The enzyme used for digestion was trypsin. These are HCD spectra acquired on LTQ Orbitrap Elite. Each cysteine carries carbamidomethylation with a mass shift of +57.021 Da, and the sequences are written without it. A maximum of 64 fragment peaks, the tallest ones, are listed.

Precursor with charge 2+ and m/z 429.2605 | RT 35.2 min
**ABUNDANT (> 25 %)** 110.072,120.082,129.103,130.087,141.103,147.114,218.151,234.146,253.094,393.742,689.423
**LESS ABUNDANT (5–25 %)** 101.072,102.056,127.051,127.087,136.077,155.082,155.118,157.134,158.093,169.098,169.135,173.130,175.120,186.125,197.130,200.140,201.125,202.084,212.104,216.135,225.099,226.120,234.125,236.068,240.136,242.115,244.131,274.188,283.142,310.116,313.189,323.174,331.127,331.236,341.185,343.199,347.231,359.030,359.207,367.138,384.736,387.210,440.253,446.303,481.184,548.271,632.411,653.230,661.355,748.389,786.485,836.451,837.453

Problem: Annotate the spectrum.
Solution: 147.114: y1, 234.146: y2, 347.231: y3, 446.303: y4, 689.423: y7, 393.742: y8 2+, 169.098: b2, 226.120: b3, 129.103: y1-H2O, 130.087: y1-NH3, 216.135: y2-H2O, 384.736: y8-H2O 2+, 141.103: a2, 242.115: PGS internal, 244.131: GSV internal, 341.185: PGSV internal, 343.199: GSVV internal, 440.253: PGSVV internal

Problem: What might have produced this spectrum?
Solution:
* APGSVVLSK	99%

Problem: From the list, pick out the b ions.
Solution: b2 and b3.

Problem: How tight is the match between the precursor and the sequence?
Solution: The error is +5.4 ppm, given a calculated m/z of 429.2582.